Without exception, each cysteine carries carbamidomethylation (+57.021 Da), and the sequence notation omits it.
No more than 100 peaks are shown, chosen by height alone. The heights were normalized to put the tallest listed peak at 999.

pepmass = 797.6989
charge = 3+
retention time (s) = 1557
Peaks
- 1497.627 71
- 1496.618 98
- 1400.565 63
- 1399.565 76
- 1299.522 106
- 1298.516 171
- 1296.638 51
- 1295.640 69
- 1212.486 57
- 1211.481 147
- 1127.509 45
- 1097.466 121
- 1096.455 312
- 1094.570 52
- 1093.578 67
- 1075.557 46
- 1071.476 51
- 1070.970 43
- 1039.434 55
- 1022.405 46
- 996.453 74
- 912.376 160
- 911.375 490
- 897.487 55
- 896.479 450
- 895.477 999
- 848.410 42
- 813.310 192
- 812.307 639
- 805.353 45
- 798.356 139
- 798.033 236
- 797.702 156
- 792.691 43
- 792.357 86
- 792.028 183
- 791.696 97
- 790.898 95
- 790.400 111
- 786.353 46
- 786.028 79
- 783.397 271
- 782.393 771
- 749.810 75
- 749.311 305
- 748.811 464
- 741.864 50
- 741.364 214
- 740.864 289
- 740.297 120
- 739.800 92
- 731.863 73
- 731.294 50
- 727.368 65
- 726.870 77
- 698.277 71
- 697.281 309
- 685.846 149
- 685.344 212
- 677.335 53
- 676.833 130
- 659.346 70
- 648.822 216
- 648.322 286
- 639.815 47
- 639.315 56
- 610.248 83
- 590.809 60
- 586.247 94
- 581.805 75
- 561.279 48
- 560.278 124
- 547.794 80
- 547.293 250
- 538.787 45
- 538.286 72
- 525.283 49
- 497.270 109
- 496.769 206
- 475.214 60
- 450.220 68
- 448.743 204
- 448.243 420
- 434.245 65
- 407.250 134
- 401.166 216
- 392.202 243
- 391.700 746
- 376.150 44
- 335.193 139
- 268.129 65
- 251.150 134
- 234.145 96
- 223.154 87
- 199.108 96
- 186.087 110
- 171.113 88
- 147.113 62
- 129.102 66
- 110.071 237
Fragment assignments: 895.477 b7, 782.393 b6, 391.700 b6^2+, 812.307 y7, 911.375 y8, 748.811 y14^2+, 896.479 b7 13C, 448.243 b7^2+, 1096.455 y10, 697.281 y6, 749.311 y14^2+ 13C, 740.864 b13^2+, 648.322 b11^2+, 783.397 b6 13C, 547.293 b9^2+, 392.202 b6^2+ 13C, 110.071 imm. H, 798.033 p^3+ 13C, 401.166 internal-PTSN[+0.9840], 648.822 b11^2+ 13C, 741.364 b13^2+ 13C, 496.769 b8^2+, 448.743 b7^2+ 13C, 813.310 y7 13C, 792.028 p-NH3^3+, 1298.516 y12, 912.376 y8 13C, 797.702 p^3+, 1211.481 y11, 335.193 y3, 251.150 b2, 407.250 b3, 676.833 b12^2+, 1097.466 y10 13C, 740.297 y14-NH3^2+, 790.400 b14^2+, 186.087 internal-GQ, 497.270 b8^2+ 13C, 1299.522 y12 13C, 1496.618 y14, 791.696 p-H2O^3+, 199.108 internal-PT, 234.145 y2, 790.898 b14^2+ 13C, 586.247 internal-PTSN[+0.9840]GQ, 739.800 y14-H2O^2+, 171.113 internal-PT-CO, 223.154 a2, 792.357 p-NH3^3+ 13C, 610.248 y5, 547.794 b9^2+ 13C, 1399.565 y13, 749.810 y14^2+ 13C2, 581.805 b10-H2O^2+, 731.863 b13-H2O^2+, 538.286 b9-H2O^2+, 1497.627 y14 13C, 1295.640 b11, 450.220 y4, 1093.578 b9, 129.102 y1-H2O, 1400.565 y13 13C, 147.113 y1, 590.809 b10^2+, 1212.486 y11 13C, 639.315 b11-H2O^2+, 897.487 b7 13C2, 1039.434 y9, 677.335 b12^2+ 13C, 1071.476 y19^2+ 13C, 1296.638 b11 13C, 741.864 b13^2+ 13C2, 639.815 b11-H2O^2+ 13C, 1022.405 y9-NH3, 538.787 b9-H2O^2+ 13C, 1127.509 y20^2+, 805.353 y15^2+, 376.150 internal-PYD, 1070.970 y19^2+, 792.691 p-NH3^3+ 13C2
Sequence: HLRPYDIPTSN[+0.9840]GQVDSCDTSK - confident, 99%
Modified residues: deamidation on N11 | Chemical formula: C99H155N29O38S | Intensity explained: 90% | Backbone bonds with an ion: 18 of 20 | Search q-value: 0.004 | Source protein: Alveolin domain containing intermediate filament IMC14 (BN1205_073840, V4YVB5) | Organism: Toxoplasma gondii | Residues whose order the peaks leave open: P4-D6

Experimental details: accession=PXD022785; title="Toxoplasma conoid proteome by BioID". Material from Toxoplasma gondii RH was analysed. The sample: strain: RH Δku80 TATi; material: tachyzoites; treatment: biotin; dose: 150 µM; time: 24 h; medium: ED1 medium in human foreskin fibroblasts; extract: streptavidin pulldown. The sample was digested using trypsin. Analysis was carried out on Q Exactive.